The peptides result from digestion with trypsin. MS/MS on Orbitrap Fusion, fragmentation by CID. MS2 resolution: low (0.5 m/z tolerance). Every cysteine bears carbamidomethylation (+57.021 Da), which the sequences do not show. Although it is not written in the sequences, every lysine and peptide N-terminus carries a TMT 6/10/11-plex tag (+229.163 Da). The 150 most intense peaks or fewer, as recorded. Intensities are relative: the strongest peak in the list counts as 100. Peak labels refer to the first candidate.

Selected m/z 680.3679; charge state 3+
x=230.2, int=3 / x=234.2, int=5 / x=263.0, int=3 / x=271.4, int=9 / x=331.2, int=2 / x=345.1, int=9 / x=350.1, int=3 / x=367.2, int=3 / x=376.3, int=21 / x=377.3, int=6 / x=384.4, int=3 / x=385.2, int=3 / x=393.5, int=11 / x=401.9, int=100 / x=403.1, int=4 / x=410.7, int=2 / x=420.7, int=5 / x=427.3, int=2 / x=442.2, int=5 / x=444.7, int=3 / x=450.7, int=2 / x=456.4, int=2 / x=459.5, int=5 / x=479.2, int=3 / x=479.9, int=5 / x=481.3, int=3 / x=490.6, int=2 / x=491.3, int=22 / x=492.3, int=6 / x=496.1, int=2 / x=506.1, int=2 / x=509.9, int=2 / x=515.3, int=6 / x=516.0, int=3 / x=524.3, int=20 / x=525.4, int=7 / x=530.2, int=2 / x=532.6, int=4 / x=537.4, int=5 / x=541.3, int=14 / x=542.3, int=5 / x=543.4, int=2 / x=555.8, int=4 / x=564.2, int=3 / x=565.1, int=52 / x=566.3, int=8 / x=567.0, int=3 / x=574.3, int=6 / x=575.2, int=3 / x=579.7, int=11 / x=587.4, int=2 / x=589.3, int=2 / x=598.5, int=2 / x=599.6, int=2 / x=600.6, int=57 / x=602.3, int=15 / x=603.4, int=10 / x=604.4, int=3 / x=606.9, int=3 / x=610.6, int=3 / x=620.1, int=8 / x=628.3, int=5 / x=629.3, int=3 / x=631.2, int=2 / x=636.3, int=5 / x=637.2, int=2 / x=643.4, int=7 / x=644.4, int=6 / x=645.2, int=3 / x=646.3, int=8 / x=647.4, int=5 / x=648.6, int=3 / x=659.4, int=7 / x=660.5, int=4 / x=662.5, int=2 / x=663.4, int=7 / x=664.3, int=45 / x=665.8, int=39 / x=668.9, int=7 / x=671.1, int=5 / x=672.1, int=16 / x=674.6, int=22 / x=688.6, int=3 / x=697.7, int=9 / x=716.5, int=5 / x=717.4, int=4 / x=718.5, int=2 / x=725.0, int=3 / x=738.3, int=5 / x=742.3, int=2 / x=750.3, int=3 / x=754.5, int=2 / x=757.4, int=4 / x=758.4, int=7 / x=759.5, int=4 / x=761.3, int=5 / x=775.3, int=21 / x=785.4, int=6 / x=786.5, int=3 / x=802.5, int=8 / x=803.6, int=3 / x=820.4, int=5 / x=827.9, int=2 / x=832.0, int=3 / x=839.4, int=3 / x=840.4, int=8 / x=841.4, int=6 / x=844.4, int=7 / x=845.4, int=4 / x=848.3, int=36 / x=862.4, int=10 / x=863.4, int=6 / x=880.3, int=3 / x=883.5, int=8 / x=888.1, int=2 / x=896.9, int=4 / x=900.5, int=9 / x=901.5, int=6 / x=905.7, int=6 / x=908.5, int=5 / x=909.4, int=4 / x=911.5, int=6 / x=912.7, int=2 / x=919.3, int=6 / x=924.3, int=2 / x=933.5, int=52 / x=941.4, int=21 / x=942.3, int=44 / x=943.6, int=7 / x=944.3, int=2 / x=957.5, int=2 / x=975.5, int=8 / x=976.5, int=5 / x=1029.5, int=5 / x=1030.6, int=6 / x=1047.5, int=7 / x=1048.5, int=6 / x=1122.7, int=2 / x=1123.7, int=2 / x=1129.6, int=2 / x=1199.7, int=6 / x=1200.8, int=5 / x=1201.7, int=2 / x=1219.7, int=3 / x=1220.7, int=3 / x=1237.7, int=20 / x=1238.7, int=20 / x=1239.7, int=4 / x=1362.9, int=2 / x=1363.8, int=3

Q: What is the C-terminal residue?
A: The residue is arginine (R).

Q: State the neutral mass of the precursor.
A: A neutral mass of 2038.082 Da follows from (m/z − 1.00728) × 3.

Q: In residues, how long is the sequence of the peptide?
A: Peptide length = 15 residues.

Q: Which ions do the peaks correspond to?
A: y2 = 331.2, y4 = 541.3, y4^2 = 271.4, y9^3 = 393.5, y14^2 = 848.3, b1 = 345.1, b3 = 565.1, b4 = 664.3, b5 = 761.3, b6 = 862.4, b7 = 975.5, b8 = 1122.7, b9 = 1237.7, b14^2 = 933.5, b6-H2O = 844.4, y6^2 or b2 = 401.9, y4-NH3 or y8-NH3^2 = 524.3, prec-H2O^3 = 674.6, y4 iso1 = 542.3, b6-H2O iso1 = 845.4, b6 iso1 = 863.4, b7 iso1 = 976.5

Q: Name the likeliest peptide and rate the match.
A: DGYVPTIFDNFPLRR
Posterior probability: 0.99